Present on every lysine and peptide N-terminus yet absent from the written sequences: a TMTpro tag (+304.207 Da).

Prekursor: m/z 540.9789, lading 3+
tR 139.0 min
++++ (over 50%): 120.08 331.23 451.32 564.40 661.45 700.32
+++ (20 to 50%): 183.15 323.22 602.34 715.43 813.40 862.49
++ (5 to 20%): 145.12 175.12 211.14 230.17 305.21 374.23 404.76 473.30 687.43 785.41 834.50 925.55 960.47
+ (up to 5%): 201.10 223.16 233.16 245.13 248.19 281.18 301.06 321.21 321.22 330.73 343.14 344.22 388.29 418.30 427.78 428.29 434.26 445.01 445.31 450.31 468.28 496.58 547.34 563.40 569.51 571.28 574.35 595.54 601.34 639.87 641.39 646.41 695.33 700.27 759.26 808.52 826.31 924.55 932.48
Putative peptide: S(+79.97)VEIFPLK - near certain, 98%
Modified residues: phosphorylation on S1
Theoretical neutral mass: 1619.9185 Da
Precursor mass error: -2.2 ppm
Bonds covered: 6 of 7
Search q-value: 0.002
Measured neutral mass: 1619.915 Da
Stretches of unproven order: S1-V2
Ions assigned: imm(F) 120.08 | PL-28 internal 183.15 | PL internal 211.14 | FP internal 245.13 | cleaved tag 305.21 | y3^2 331.23 | y4^2 404.76 | y1 451.32 | b2-98 473.30 | y2 564.40 | b2 571.28 | b3-98 602.34 | y3 661.45 | b3 700.32 | b4-98 715.43 | a4 785.41 | y4 808.52 | b4 813.40 | b5-98 862.49 | a5 932.48 | b5 960.47

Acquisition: Digested with trypsin. MS2 fragmentation method: HCD.